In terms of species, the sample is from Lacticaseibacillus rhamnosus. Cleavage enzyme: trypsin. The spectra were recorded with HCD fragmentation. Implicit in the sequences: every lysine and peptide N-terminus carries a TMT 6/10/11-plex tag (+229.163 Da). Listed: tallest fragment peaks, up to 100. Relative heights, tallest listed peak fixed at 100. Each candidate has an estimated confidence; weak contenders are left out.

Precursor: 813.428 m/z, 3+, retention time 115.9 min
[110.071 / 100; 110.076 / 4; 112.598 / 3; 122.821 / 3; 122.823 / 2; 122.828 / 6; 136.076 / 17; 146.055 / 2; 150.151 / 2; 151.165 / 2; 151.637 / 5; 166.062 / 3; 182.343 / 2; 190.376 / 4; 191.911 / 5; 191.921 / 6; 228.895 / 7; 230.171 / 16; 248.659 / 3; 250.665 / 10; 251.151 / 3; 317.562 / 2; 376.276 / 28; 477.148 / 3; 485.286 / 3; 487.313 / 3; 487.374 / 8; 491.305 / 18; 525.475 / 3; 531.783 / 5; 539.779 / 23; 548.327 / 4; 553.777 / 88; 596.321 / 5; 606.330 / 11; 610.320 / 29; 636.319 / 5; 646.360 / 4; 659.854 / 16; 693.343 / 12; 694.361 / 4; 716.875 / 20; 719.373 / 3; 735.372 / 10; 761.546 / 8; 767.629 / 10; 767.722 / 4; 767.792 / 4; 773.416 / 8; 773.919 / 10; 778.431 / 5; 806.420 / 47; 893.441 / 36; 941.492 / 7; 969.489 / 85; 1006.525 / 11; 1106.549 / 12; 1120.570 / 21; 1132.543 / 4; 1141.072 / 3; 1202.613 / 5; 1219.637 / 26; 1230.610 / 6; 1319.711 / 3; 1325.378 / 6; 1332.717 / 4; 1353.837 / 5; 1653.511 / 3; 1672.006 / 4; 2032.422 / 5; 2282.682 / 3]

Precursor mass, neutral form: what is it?
2437.262 Da. Working: subtract the proton mass 1.00728 from the m/z, then multiply by 3.

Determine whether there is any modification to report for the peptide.
Modifications to report: none.

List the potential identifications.
YNEGLYHIVNLSAEDDK, very high, 99%

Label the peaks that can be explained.
110.071 [immonium H]; 136.076 [immonium Y]; 230.171 [cleaved tag]; 251.151 [internal HI]; 376.276 [y1]; 491.305 [y2]; 553.777 [b7 2+]; 606.330 [y3]; 610.320 [b8 2+]; 636.319 [b3]; 659.854 [b9 2+]; 693.343 [b4]; 716.875 [b10 2+]; 735.372 [y4]; 773.416 [b11 2+]; 773.919 [b11 2+ isotope]; 778.431 [a5]; 806.420 [b5]; 893.441 [y6]; 941.492 [a6]; 969.489 [b6]; 1006.525 [y7]; 1106.549 [b7]; 1120.570 [y8]; 1202.613 [b8-NH3]; 1219.637 [b8]; 1332.717 [y10]

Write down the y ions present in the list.
y1, y2, y3, y4, y6, y7, y8 and y10.